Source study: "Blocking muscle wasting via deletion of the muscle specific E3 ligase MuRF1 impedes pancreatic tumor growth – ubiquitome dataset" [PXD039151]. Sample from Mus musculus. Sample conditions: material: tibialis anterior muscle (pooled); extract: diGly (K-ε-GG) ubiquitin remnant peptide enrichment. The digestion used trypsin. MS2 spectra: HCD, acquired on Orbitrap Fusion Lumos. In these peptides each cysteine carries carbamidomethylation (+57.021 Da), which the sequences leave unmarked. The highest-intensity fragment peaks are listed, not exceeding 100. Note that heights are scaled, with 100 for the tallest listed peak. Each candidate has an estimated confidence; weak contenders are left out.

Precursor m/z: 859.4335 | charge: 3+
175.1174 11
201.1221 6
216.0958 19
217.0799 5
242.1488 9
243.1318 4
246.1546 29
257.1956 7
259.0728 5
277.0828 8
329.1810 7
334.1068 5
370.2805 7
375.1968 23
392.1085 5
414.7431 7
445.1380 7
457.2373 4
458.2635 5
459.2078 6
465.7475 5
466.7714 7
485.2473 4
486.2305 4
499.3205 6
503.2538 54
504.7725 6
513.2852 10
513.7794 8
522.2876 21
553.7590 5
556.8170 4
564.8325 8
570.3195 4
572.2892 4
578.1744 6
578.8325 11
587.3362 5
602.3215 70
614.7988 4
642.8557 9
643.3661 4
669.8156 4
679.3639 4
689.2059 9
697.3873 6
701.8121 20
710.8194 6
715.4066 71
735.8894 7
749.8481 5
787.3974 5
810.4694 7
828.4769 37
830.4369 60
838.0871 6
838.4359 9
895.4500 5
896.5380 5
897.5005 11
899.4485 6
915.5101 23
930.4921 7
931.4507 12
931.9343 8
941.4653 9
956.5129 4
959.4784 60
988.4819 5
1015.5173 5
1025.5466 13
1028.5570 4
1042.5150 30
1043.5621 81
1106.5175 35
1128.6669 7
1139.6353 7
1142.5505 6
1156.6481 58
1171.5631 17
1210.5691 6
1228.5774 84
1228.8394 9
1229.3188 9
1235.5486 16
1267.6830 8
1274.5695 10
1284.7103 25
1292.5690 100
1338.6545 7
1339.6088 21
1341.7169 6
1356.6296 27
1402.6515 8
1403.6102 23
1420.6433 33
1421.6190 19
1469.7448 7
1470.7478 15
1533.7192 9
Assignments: y1 +R at 175.1174, y2 +A at 246.1546, y3 +E at 375.1968, y4 +Q at 503.2538, y5 +V at 602.3215, y7 +DI at 830.4369, y8 +E at 959.4784, y9 +M(ox) at 1106.5175, y9^2+ at 553.7590, y10 +E at 1235.5486, y11 +G at 1292.5690, y12 +Q at 1420.6433, y12^2+ at 710.8194, y13 +I at 1533.7192, b2 +KK at 257.1956, b3 +L at 370.2805, b4 +E at 499.3205, b6 +TD at 715.4066, b7 +I at 828.4769, b7^2+ at 414.7431, b8 +S at 915.5101, b8^2+ at 458.2635, b9 +Q at 1043.5621, b9^2+ at 522.2876, b10 +I at 1156.6481, b10^2+ at 578.8325, b11 +Q at 1284.7103, b11^2+ at 642.8557, b12 +G at 1341.7169, b13^2+ +E at 735.8894, b16^2+ +M(ox)ED at 931.4507, y4-H2O at 485.2473, y4-NH3 at 486.2305, y8-H2O at 941.4653, y9-CH4SO at 1042.5150, y11-CH4SO at 1228.5774, y11-H2O at 1274.5695, y12-CH4SO at 1356.6296, y12-NH3 at 1403.6102, y12-H2O^2+ at 701.8121, b6-H2O at 697.3873, b7-H2O at 810.4694, b8-H2O at 897.5005, b9-H2O at 1025.5466, b9-H2O^2+ at 513.2852, b9-NH3^2+ at 513.7794, b10-NH3 at 1139.6353, b10-NH3^2+ at 570.3195, b11-NH3 at 1267.6830, internal IS at 201.1221, internal SQ at 216.0958, internal TD at 217.0799, internal QI at 242.1488, internal LE at 243.1318, internal EM(ox)-H2O at 259.0728, internal EM(ox) at 277.0828, internal ISQ at 329.1810, internal GEM(ox) at 334.1068, internal M(ox)ED at 392.1085, internal SQIQ at 457.2373, internal LETD at 459.2078
Interpretation: KKLETDISQIQGEM(ox)EDIVQEAR (near certain)
Molecular formula: C107H182N30O41S
Error: -0.5 ppm
Share of listed intensity explained: 82%
Cleavages seen: 19 of 21
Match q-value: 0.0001
Neutral mass: 2575.279 Da
Stretches of unproven order: T5-D6